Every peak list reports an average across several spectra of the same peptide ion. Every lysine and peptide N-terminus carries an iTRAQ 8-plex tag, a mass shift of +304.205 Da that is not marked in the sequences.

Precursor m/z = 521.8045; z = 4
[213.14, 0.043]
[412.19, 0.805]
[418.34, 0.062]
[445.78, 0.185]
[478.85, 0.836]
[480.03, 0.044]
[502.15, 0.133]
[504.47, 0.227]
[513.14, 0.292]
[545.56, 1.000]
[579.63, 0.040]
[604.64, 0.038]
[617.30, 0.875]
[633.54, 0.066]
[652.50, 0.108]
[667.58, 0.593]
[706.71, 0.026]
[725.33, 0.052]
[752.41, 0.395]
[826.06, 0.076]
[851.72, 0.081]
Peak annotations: 504.47 = b7++ | 617.30 = b9++ | 633.54 = y3-H2O+ | 725.33 = b4+ | 752.41 = y4+ | 851.72 = y5+
Candidate sequences:
#1 HPDAAPNLIVTEAK: 90%
Modified residues: only the fixed ones; Molecular formula: C79[13C]14H154N24[15N]2O27; Monoisotopic mass: 2083.1887 Da; Backbone bonds with an ion: 4 of 13; Source protein: Protoporphyrinogen oxidase 1, chloroplastic (PPOX1, P55826); Residues whose order the peaks leave open: H1-A4, A5-N7, T11-K14

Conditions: The sample material stems from Arabidopsis thaliana. Precursor fragmentation: CID. Low-resolution MS/MS; allow 0.5 m/z on fragment masses.